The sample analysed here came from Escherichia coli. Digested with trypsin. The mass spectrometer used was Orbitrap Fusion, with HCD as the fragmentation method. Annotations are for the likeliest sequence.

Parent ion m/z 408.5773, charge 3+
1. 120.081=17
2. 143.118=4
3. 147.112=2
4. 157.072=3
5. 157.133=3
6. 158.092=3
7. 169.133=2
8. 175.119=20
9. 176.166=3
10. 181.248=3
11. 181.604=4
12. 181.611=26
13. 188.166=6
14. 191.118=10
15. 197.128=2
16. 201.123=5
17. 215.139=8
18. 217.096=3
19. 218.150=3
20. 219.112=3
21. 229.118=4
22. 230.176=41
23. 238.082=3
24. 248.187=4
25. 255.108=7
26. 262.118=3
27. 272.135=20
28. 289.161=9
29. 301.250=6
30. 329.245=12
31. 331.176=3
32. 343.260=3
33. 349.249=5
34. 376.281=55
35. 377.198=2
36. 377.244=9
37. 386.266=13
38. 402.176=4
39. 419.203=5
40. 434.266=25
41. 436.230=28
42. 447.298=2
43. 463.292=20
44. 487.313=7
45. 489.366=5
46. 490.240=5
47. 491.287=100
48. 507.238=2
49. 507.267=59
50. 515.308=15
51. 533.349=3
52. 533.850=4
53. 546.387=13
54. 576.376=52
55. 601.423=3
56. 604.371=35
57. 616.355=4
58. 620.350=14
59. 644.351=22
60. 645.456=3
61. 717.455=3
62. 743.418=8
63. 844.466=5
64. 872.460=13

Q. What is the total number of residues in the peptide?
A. 9 residues in total.

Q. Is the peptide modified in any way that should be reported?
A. Yes. Modification list: a TMT 6/10/11-plex tag on the N-terminus.

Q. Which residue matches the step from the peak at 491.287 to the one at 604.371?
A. The gap comes to 113.084. The residue that fits is leucine or isoleucine (L/I), residue mass 113.084.

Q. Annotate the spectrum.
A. y1 (175.119); y2 (289.161); y3 (436.230); y4 (507.267); y5 (620.350); b1 (377.244); b2 (434.266); b3 (491.287); b4 (604.371); b5 (717.455); y1-NH3 (158.092); y2-NH3 (272.135); y3-NH3 (419.203); y4-NH3 (490.240); a1 (349.249); a3 (463.292); a4 (576.376); int(AF-CO) (191.118); int(AF) (219.112); int(FN) (262.118); imm F (120.081)

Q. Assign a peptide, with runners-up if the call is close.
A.
1. [TMT6plex]-FGGIIAFNR | 99%

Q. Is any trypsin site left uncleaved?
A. None were missed.